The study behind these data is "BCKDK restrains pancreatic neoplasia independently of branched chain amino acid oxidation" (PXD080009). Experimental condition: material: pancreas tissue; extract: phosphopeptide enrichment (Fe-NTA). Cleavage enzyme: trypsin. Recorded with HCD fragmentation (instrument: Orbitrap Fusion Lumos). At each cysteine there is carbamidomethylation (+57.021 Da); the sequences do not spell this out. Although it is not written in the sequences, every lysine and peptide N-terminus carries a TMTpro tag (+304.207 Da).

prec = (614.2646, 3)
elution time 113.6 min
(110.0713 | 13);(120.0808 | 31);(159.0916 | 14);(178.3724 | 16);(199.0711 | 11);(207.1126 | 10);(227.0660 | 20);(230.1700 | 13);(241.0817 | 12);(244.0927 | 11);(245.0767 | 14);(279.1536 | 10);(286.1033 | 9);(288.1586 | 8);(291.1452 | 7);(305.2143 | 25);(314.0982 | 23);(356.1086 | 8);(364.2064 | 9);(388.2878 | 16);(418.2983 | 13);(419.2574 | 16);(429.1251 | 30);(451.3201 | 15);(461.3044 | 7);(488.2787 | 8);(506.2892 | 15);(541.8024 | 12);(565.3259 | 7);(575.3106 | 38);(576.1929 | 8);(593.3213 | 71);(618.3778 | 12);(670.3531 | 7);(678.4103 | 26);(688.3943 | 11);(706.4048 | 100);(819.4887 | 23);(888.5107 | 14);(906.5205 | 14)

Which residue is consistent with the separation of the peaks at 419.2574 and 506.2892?
The gap is 87.0318, which matches serine (S), residue mass 87.0320.

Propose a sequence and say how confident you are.
NSSLLSFDS[Phospho]EDEN, probability 0.90; alternatively NSSLLS[Phospho]FDSEDEN, probability 0.05
The peaks do not settle the modification site.

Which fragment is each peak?
| m/z | ion |
|---|---|
| 120.0808 | imm. F |
| 244.0927 | y2-H2O |
| 245.0767 | y2-NH3 |
| 305.2143 | intact tag |
| 419.2574 | b1 |
| 488.2787 | b2-H2O |
| 506.2892 | b2 |
| 565.3259 | a3 |
| 575.3106 | b3-H2O |
| 593.3213 | b3 |
| 678.4103 | a4 |
| 688.3943 | b4-H2O |
| 706.4048 | b4 |
| 819.4887 | b5 |
| 888.5107 | b6-H2O |
| 906.5205 | b6 |

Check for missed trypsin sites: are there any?
No site was missed.